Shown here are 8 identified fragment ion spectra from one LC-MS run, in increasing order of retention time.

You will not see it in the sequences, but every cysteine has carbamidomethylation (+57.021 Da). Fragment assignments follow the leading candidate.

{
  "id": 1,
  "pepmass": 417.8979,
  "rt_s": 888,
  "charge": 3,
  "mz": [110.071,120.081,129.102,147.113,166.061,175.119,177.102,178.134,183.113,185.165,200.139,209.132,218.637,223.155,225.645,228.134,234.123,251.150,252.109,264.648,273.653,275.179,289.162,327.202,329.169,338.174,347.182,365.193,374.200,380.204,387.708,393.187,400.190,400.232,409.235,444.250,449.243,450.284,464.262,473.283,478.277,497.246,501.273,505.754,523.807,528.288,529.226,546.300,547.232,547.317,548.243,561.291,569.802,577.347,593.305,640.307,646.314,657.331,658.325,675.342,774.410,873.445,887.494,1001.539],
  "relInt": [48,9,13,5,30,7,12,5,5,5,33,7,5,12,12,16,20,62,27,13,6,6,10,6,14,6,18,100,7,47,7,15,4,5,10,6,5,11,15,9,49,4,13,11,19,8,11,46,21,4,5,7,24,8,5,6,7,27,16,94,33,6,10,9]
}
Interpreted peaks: 147.11 y_1 +K, 209.13 y_3^2 +NR, 546.30 y_4 +E, 273.65 y_4^2, 675.34 y_5 +E, 338.17 y_5^2, 774.41 y_6 +V, 387.71 y_6^2, 887.49 y_7 +L, 444.25 y_7^2, 1001.54 y_8 +N, 501.27 y_8^2, 569.80 y_9^2 +H, 380.20 y_9^3, 251.15 b_2 +IH, 365.19 b_3 +N, 478.28 b_4 +L, 577.35 b_5 +V, 129.10 y_1-18, 400.23 y_3-17, 528.29 y_4-18, 264.65 y_4-18^2, 657.33 y_5-18, 329.17 y_5-18^2, 561.29 y_9-17^2, 347.18 b_3-18, 223.16 a_2, 450.28 a_4, 200.14 internal-NL-28, 228.13 internal-NL, 252.11 internal-HN, 327.20 internal-NLV, 464.26 internal-HNLV, 110.07 imm H
Rank 1: IHNLVEENRK
Est. probability: 99%
PTMs: none

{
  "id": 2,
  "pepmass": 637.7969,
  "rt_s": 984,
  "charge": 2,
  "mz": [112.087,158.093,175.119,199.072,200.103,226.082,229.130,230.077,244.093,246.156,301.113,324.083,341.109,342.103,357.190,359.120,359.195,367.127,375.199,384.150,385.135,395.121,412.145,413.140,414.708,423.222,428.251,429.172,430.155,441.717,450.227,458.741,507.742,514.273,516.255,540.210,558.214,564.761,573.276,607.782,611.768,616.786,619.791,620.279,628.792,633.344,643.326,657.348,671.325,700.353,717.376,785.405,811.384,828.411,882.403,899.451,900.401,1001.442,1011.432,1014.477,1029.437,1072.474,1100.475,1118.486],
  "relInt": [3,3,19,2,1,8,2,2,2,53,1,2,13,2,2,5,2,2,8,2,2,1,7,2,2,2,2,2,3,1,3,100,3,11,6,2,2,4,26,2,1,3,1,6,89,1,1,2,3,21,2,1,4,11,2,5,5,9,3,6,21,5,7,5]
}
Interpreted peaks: 175.12 y_1 +R, 246.16 y_2 +A, 375.20 y_3 +E, 717.38 y_5 +WR, 359.20 y_5^2, 423.22 y_6^2 +Q, 458.74 y_7^2 +A, 516.26 y_8^2 +D, 573.28 y_9^2 +N, 244.09 b_2 +EN, 359.12 b_3 +D, 430.16 b_4 +A, 558.21 b_5 +Q, 900.40 b_7 +WR, 1029.44 b_8 +E, 1100.48 b_9 +A, 158.09 y_1-17, 229.13 y_2-17, 357.19 y_3-18, 514.27 y_4-17, 700.35 y_5-17, 828.41 y_6-17, 414.71 y_6-17^2, 899.45 y_7-17, 450.23 y_7-17^2, 1014.48 y_8-17, 507.74 y_8-17^2, 564.76 y_9-17^2, 226.08 b_2-18, 341.11 b_3-18, 412.15 b_4-18, 540.21 b_5-18, 1011.43 b_8-18, 1001.44 a_8, 1072.47 a_9, 628.79 parent-18^2, 200.10 internal-AQ, 230.08 internal-ND, 301.11 internal-NDA, 429.17 internal-NDAQ, 112.09 imm R-17
Rank 1: ENDAQWREAR
Est. probability: 99%
PTMs: none

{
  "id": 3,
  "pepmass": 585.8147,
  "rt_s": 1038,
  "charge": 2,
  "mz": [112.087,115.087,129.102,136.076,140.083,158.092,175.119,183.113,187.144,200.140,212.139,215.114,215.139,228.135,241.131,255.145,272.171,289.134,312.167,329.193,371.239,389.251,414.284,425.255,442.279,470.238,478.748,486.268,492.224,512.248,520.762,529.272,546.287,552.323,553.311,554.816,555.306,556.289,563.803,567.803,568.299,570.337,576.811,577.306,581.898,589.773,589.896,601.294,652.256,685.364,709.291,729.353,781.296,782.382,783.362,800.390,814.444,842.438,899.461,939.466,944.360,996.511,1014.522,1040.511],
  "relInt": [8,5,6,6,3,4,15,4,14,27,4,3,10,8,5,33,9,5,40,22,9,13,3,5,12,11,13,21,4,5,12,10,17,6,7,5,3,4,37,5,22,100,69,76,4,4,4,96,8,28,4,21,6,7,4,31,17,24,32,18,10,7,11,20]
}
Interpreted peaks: 175.12 y_1 +R, 272.17 y_2 +P, 329.19 y_3 +G, 442.28 y_4 +L, 570.34 y_5 +Q, 685.36 y_6 +D, 800.39 y_7 +D, 478.75 y_8^2 +R, 529.27 y_9^2 +T, 215.14 b_2 +LT, 371.24 b_3 +R, 486.27 b_4 +D, 601.29 b_5 +D, 729.35 b_6 +Q, 842.44 b_7 +L, 899.46 b_8 +G, 996.51 b_9 +P, 158.09 y_1-17, 255.15 y_2-17, 312.17 y_3-17, 425.26 y_4-17, 553.31 y_5-17, 782.38 y_7-18, 783.36 y_7-17, 939.47 y_8-17, 470.24 y_8-17^2, 1040.51 y_9-17, 520.76 y_9-17^2, 187.14 a_2, 814.44 a_7, 576.81 parent-18^2, 577.31 parent-17^2, 112.09 imm R-17
Rank 1: LTRDDQLGPR
Est. probability: 99%
PTMs: none

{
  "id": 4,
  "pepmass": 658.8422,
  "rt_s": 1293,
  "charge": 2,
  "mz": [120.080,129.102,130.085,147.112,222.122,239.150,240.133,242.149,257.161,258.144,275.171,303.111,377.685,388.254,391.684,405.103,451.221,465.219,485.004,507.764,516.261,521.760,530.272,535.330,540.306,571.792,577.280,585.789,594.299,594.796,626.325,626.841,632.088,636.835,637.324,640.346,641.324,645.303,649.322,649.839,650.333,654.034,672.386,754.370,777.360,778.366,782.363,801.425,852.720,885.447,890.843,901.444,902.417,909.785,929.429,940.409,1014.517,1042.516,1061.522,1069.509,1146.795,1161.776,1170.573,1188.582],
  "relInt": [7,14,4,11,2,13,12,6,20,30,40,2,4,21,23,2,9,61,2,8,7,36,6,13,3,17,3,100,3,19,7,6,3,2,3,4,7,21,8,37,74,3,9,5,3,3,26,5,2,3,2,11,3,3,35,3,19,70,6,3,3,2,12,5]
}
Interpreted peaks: 147.11 y_1 +K, 275.17 y_2 +Q, 388.25 y_3 +I, 535.33 y_4 +F, 672.39 y_5 +H, 801.43 y_6 +E, 516.26 b_4, 645.30 b_5 +E, 782.36 b_6 +H, 391.68 b_6^2, 929.43 b_7 +F, 465.22 b_7^2, 1042.52 b_8 +I, 521.76 b_8^2, 1170.57 b_9 +Q, 585.79 b_9^2, 129.10 y_1-18, 130.09 y_1-17, 257.16 y_2-18, 258.14 y_2-17, 239.15 b_2-17, 577.28 b_9-17^2, 754.37 a_6, 1014.52 a_8, 649.84 parent-18^2, 650.33 parent-17^2, 242.15 internal-IQ, 120.08 imm F
Rank 1: VRMEEHFIQK
Est. probability: 99%
PTMs: none

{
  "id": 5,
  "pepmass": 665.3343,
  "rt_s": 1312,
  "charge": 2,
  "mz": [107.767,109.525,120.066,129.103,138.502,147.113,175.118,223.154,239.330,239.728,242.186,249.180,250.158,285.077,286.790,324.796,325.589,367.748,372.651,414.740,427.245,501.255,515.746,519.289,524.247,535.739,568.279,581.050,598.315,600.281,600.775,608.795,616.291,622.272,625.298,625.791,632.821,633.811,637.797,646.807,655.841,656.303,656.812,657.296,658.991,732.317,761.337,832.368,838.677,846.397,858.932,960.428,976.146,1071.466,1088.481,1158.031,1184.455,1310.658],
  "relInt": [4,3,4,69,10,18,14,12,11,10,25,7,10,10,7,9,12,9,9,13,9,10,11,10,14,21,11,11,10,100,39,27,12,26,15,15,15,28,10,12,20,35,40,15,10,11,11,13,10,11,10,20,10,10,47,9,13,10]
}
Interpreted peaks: 175.12 y_1 +R, 501.26 y_3 +YY, 761.34 y_5 +ME, 832.37 y_6 +A, 960.43 y_7 +Q, 1088.48 y_8 +Q, 608.80 y_9^2 +K, 242.19 b_2 +LK, 372.65 y_5-17^2, 1071.47 y_8-17, 535.74 y_8-18^2, 600.28 y_9-17^2, 656.81 parent-17^2
Rank 1: LKQQAMEYYR
Est. probability: 99%
PTMs: none

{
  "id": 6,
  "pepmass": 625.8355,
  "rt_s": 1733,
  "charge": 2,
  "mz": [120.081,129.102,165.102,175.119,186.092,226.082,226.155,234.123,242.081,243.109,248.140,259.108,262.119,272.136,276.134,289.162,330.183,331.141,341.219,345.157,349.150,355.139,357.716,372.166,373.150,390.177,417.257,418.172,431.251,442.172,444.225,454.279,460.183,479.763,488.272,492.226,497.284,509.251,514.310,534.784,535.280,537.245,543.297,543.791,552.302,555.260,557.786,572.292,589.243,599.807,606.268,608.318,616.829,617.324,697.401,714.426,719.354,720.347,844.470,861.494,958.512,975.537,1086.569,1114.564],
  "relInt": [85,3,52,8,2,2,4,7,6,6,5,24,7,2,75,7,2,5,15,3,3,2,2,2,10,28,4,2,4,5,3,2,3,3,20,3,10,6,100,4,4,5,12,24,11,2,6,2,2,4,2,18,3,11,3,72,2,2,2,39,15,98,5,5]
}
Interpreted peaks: 175.12 y_1 +R, 289.16 y_2 +N, 417.26 y_3 +K, 514.31 y_4 +P, 714.43 y_6 +SL, 357.72 y_6^2, 861.49 y_7 +F, 431.25 y_7^2, 975.54 y_8 +N, 488.27 y_8^2, 552.30 y_9^2 +Q, 276.13 b_2 +FQ, 390.18 b_3 +N, 537.25 b_4 +F, 272.14 y_2-17, 497.28 y_4-17, 697.40 y_6-17, 844.47 y_7-17, 958.51 y_8-17, 479.76 y_8-17^2, 1086.57 y_9-17, 543.30 y_9-18^2, 543.79 y_9-17^2, 259.11 b_2-17, 372.17 b_3-18, 373.15 b_3-17, 606.27 b_5-18, 719.35 b_6-18, 248.14 a_2, 509.25 a_4, 616.83 parent-18^2, 617.32 parent-17^2, 226.16 internal-PK, 234.12 internal-NF-28, 243.11 internal-QN, 262.12 internal-NF, 331.14 internal-NFS-18, 349.15 internal-NFS, 120.08 imm F
Rank 1: FQNFSLPKNR
Est. probability: 99%
PTMs: none

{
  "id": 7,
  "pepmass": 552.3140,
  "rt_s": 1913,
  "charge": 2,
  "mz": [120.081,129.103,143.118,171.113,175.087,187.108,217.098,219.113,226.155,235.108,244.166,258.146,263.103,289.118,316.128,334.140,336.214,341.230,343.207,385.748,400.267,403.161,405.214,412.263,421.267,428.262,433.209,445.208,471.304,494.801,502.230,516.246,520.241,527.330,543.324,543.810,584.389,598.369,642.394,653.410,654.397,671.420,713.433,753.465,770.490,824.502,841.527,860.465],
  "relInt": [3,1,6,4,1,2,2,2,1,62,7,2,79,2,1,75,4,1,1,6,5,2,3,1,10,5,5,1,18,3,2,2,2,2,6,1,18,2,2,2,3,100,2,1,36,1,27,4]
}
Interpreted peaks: 244.17 y_2 +PK, 400.27 y_3 +R, 471.30 y_4 +A, 584.39 y_5 +L, 671.42 y_6 +S, 336.21 y_6^2, 770.49 y_7 +V, 385.75 y_7^2, 841.53 y_8 +A, 421.27 y_8^2, 494.80 y_9^2 +F, 263.10 b_2 +DF, 334.14 b_3 +A, 433.21 b_4 +V, 520.24 b_5 +S, 860.47 b_8 +LAR, 129.10 y_1-18, 226.16 y_2-18, 653.41 y_6-18, 654.40 y_6-17, 753.47 y_7-17, 824.50 y_8-17, 412.26 y_8-18^2, 316.13 b_3-18, 502.23 b_5-18, 235.11 a_2, 405.21 a_4, 143.12 internal-AV-28, 171.11 internal-AV, 187.11 internal-VS, 219.11 internal-FA, 258.15 internal-AVS, 341.23 internal-LAR, 428.26 internal-SLAR, 120.08 imm F
Rank 1: DFAVSLARPK
Est. probability: 99%
PTMs: none

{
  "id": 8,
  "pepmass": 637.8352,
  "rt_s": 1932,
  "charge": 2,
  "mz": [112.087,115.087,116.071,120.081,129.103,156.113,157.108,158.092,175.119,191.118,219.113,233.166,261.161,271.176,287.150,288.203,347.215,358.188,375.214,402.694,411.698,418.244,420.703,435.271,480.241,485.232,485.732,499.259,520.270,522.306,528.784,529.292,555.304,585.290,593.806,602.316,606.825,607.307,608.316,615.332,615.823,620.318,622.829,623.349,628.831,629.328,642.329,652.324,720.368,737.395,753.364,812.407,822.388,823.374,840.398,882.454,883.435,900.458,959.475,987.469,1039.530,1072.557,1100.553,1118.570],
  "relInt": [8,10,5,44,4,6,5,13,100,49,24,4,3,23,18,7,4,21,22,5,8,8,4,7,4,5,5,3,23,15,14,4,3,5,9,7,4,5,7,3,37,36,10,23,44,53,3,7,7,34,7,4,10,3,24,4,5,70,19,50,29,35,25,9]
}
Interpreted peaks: 175.12 y_1 +R, 288.20 y_2 +I, 435.27 y_3 +F, 522.31 y_4 +S, 623.35 y_5 +T, 737.40 y_6 +N, 900.46 y_7 +Y, 528.78 y_8^2 +R, 602.32 y_9^2 +F, 219.11 b_2 +AF, 375.21 b_3 +R, 652.32 b_5 +YN, 753.36 b_6 +T, 840.40 b_7 +S, 420.70 b_7^2, 987.47 b_8 +F, 1100.55 b_9 +I, 157.11 y_1-18, 158.09 y_1-17, 271.18 y_2-17, 418.24 y_3-17, 720.37 y_6-17, 882.45 y_7-18, 883.44 y_7-17, 1039.53 y_8-17, 593.81 y_9-17^2, 358.19 b_3-17, 520.27 b_4-18, 822.39 b_7-18, 823.37 b_7-17, 411.70 b_7-18^2, 485.23 b_8-18^2, 191.12 a_2, 347.22 a_3, 812.41 a_7, 959.48 a_8, 1072.56 a_9, 628.83 parent-18^2, 629.33 parent-17^2, 233.17 internal-FI-28, 261.16 internal-FI, 112.09 imm R-17, 120.08 imm F, 485.73 b_8-18^2 13C
Rank 1: AFRYNTSFIR
Est. probability: 99%
PTMs: none

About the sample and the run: The sample: run type: standard. Fragmentation technique: HCD. The sample consists of synthetic peptides.